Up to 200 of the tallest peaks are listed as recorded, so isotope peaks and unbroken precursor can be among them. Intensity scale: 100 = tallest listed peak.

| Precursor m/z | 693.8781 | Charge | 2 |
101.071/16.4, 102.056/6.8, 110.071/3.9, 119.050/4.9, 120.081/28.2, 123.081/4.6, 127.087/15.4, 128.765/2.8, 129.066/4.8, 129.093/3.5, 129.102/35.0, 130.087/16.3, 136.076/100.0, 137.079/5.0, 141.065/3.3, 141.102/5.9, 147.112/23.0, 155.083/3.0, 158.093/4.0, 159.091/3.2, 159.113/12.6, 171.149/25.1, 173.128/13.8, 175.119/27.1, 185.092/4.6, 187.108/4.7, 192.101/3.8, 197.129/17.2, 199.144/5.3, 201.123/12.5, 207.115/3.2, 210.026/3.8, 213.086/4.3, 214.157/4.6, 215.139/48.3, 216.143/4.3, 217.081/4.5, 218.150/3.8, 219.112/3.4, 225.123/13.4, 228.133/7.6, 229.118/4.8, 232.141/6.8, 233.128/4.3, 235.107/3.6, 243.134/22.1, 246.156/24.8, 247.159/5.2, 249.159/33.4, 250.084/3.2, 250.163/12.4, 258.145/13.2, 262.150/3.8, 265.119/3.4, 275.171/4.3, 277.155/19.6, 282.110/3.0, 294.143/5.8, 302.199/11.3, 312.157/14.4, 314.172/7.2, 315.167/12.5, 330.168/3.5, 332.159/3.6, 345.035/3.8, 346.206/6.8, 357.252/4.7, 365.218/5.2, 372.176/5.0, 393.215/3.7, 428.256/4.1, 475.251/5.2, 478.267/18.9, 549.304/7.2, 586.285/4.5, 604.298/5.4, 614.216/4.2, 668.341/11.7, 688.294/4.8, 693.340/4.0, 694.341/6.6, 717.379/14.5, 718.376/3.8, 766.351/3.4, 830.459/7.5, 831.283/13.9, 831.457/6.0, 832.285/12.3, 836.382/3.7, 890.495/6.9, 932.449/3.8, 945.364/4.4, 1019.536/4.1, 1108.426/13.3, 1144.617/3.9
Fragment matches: 101.071 is Q immonium, 102.056 is a1, 129.102 is y1-18, 130.087 is y1-17, 147.112 is y1, 215.139 is a2, 216.143 is a2 M+1, 225.123 is b2-18, 243.134 is b2, 258.145 is y2-17, 275.171 is y2, 312.157 is b3-18, 315.167 is int(SVQ), 330.168 is b3, 346.206 is y3, 372.176 is int(LEE), 475.251 is y4, 586.285 is y5-18, 604.298 is y5, 717.379 is y6, 718.376 is y6 M+1, 830.459 is y7, 831.457 is y7 M+1, 1144.617 is y10
Call: ELSVQILEEAQK
How sure: 99%
Calculated monoisotopic mass: 1385.7402 Da
Share of listed intensity explained: 31%
Species: Phaeodactylum tricornutum
Observed mass: 1385.742 Da

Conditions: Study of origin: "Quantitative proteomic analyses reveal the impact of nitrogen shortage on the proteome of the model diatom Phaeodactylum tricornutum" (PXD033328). Material from Phaeodactylum tricornutum was analysed. The sample: strain: Pt1 CCMP2561; material: cells; time: 7 days. The proteins underwent trypsin digestion. MS/MS on Q Exactive HF, fragmentation by HCD.